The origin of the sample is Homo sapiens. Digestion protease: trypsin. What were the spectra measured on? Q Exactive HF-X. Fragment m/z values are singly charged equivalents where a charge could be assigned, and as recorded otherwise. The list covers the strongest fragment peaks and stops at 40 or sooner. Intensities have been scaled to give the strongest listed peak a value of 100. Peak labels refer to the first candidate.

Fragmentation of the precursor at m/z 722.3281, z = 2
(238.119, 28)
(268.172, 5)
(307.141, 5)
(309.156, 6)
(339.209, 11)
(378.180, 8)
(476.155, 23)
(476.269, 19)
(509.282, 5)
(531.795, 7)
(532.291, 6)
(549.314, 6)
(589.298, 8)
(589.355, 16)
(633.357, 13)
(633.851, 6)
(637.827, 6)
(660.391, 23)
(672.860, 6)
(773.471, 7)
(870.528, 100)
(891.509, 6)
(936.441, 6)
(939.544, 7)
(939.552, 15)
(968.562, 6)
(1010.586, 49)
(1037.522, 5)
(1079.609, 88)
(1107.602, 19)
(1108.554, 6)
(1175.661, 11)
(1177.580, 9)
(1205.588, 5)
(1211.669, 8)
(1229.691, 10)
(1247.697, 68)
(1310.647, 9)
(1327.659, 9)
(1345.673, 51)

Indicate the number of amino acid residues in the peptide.
13 residues in total.

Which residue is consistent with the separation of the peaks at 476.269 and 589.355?
A residue mass of 113.084, that of leucine or isoleucine (L/I), matches the observed gap of 113.086.

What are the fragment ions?
y_8 at 870.53; y_10-H3PO4 at 1010.59; b_3-H3PO4 at 238.12; y_6 at 660.39; b_5-H3PO4 at 476.16; y_4 at 476.27; y_5 at 589.36; y_3 at 339.21; y_11-H3PO4 at 1177.58; y_11-H3PO4^2 at 589.30; y_9-H3PO4 at 939.54; y_7 at 773.47; b_4-H3PO4 at 309.16; y_12-H3PO4^2 at 637.83; y_2 at 268.17; y_9 at 1037.52

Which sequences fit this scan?
APS[Phospho]AS[Phospho]PLALHASR[Label:13C(6)]
Conf.: high, 99%